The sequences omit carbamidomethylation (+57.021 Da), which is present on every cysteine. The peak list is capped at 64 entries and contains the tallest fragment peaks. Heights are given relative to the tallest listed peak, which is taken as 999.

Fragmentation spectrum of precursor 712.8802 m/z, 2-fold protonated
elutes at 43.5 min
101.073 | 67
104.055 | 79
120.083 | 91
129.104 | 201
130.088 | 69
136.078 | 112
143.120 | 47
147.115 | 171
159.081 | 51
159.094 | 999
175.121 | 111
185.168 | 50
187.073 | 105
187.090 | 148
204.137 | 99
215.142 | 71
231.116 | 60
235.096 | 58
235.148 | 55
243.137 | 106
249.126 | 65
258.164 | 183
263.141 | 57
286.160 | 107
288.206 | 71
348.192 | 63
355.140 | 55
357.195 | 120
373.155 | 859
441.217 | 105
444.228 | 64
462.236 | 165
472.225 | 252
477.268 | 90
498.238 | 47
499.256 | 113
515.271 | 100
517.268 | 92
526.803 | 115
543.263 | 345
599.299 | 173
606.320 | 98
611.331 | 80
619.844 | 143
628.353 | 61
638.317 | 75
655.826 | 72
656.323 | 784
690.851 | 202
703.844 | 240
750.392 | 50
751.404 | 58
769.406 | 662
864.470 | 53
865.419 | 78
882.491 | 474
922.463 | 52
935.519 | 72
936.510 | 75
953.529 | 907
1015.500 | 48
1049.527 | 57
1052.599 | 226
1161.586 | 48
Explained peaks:
147.115  y1 +K
204.137  y2 +G
348.192  y4 +GS
462.236  y5 +N
599.299  y6 +H
656.323  y7 +G
769.406  y8 +I
882.491  y9 +I
953.529  y10 +A
477.268  y10^2+
1052.599  y11 +V
526.803  y11^2+
619.844  y12^2+ +W
187.073  b2 +GE
373.155  b3 +W
472.225  b4 +V
543.263  b5 +A
129.104  y1-H2O
130.088  y1-NH3
444.228  y5-H2O
935.519  y10-H2O
936.510  y10-NH3
611.331  y12-NH3^2+
159.081  a2
515.271  a5
258.164  WV-CO internal
286.160  WV internal
357.195  WVA internal
159.094  immonium W
Rank 1: GEWVAIIGHNGSGK
Confidence in the match: 99%
Elemental formula: C63H97N19O19
Calculated mass: 1423.7208 Da
Error: +17.6 ppm
Bond coverage: 11 of 13
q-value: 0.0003
Source protein: Energy-coupling factor ABC transporter ATP-binding protein (RAK27_12350, A0AAW9K4F4)
Neutral mass: 1423.746 Da
Order not shown by the fragments: G1-E2, G11-S12

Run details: The sample: material: bacterial cells; medium: meat simulation medium; time: exponential growth phase. The proteins had been digested by trypsin. Precursors were fragmented using HCD; instrument: Q Exactive HF-X.